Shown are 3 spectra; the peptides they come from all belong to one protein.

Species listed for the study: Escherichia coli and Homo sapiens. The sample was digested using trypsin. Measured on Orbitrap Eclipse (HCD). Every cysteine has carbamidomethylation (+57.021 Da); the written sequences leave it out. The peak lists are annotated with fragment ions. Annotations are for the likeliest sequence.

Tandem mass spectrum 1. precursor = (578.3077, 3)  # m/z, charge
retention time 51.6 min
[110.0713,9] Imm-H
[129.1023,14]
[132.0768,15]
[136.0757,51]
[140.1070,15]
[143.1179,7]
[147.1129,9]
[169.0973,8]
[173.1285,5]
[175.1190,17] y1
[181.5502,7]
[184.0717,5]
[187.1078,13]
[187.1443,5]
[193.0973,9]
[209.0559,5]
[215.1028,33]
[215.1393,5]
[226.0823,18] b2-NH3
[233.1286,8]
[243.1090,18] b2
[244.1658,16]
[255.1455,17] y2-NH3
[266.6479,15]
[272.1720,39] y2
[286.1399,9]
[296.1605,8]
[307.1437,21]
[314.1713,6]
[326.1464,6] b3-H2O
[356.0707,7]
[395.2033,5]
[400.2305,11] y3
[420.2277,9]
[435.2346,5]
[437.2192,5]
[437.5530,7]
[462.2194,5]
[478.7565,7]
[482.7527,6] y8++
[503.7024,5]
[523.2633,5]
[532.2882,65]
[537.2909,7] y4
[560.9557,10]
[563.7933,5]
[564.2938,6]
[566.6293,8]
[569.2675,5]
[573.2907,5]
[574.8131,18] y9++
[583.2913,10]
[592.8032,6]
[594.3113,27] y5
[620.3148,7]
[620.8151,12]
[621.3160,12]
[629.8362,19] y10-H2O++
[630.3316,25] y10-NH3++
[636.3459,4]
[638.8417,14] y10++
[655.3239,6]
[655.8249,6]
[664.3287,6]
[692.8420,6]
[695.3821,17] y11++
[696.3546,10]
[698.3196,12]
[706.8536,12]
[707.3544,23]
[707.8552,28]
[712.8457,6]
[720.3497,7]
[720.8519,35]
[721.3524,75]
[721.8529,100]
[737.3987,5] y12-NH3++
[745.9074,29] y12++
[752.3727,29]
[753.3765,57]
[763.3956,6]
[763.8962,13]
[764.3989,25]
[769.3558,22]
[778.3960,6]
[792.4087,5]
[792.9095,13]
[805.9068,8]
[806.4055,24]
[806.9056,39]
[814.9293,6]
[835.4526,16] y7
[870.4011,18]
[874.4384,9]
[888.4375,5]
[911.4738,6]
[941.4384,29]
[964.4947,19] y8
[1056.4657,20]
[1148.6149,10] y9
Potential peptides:
#1 NQTLQK(+56.03)EIQGHQPR	strong, 90%

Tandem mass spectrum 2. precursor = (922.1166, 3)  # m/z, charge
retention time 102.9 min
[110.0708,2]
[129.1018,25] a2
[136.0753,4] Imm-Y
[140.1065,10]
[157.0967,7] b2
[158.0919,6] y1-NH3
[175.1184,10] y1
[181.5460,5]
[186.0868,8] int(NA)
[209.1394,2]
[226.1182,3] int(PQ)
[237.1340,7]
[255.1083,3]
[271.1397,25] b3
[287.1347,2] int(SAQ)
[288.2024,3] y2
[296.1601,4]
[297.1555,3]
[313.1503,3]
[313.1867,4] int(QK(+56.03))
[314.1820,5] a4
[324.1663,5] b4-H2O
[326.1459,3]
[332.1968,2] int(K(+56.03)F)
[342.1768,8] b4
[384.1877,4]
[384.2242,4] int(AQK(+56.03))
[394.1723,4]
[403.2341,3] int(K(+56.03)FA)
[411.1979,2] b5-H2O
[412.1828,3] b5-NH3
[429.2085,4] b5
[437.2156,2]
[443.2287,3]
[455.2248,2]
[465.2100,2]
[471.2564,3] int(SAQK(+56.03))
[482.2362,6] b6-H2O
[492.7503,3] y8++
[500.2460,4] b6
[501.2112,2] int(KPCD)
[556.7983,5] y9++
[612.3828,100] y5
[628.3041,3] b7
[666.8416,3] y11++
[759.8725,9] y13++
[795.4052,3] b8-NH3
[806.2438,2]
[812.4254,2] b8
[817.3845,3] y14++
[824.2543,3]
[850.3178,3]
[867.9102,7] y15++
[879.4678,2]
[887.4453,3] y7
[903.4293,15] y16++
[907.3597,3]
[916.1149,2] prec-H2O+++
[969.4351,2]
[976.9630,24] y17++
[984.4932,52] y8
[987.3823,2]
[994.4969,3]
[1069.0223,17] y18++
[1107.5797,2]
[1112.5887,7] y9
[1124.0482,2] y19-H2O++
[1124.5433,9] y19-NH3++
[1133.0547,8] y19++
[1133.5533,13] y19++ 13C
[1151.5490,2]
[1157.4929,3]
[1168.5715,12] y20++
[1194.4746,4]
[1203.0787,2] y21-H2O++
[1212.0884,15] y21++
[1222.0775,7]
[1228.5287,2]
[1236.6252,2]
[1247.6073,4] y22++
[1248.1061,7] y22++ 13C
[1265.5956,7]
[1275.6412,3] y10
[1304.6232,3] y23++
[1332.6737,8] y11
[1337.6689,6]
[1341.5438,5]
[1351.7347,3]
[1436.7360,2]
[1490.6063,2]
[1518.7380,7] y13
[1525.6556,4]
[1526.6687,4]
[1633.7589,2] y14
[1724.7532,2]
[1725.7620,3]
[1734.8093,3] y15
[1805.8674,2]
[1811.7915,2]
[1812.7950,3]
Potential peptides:
#1 GVNASAQK(+56.03)FATDGEGYKPCDPQVIR	strong, 90%

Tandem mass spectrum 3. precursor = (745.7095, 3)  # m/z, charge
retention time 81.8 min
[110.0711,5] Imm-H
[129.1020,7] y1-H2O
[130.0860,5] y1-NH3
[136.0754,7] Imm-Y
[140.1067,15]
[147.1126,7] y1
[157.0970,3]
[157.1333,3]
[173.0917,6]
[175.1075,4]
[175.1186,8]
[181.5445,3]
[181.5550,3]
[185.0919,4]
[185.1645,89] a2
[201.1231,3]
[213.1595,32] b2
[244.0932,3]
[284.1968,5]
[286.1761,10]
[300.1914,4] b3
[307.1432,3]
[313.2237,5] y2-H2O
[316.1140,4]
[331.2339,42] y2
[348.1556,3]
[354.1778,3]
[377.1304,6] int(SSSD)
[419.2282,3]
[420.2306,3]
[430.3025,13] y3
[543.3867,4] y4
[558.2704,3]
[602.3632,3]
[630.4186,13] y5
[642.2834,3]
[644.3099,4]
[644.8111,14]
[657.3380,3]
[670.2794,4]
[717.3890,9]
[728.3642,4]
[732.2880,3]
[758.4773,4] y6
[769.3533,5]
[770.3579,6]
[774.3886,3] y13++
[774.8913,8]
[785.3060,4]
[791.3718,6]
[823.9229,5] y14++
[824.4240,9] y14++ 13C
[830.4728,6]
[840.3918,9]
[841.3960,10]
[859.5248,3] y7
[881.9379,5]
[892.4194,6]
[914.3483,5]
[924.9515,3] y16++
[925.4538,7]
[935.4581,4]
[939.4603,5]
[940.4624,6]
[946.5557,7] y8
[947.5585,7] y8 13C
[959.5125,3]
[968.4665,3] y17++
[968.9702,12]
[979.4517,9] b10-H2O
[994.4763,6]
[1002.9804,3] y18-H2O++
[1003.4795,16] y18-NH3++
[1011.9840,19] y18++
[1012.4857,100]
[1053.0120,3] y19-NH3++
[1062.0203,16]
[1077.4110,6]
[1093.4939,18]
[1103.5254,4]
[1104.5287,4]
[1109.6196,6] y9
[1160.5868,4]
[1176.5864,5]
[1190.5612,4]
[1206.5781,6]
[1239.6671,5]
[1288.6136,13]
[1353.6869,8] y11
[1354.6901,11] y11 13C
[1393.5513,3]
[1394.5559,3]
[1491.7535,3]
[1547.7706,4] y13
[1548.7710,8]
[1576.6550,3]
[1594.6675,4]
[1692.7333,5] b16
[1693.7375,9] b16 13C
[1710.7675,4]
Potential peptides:
#1 IVSSSDVGHDEYSTQSLVK(+56.03)K	strong, 90%

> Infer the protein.
Spectrin beta chain, non-erythrocytic 1 (SPTBN1, Q01082, Homo sapiens).